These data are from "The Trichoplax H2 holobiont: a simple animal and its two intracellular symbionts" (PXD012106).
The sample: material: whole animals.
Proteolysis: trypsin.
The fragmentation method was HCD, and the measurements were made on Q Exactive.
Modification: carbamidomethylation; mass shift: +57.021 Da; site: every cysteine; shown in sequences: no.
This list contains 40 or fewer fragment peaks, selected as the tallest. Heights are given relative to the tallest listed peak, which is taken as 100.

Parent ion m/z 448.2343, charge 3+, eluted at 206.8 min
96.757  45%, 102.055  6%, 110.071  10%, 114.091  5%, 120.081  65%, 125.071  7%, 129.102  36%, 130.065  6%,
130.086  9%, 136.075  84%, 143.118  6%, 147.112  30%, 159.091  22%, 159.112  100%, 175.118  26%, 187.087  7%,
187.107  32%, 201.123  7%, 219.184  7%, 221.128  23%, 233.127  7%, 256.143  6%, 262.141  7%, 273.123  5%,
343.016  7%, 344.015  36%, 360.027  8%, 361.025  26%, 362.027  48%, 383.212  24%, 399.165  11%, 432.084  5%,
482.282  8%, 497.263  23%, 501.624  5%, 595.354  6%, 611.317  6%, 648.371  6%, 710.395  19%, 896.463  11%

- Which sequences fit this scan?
  SVYPWDIVAHR
How sure: 99%

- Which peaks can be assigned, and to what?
    175.118 y1
  383.212 y3
  482.282 y4
  710.395 y6
  896.463 y7
  497.263 y8(2+)
  187.107 b2
  159.112 a2
  399.165 int. PWD
  611.317 int. PWDIV
  110.071 imm(H)
  136.075 imm(Y)
  159.091 imm(W)

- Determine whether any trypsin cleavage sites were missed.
  The peptide contains none.

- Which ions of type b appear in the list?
  b2.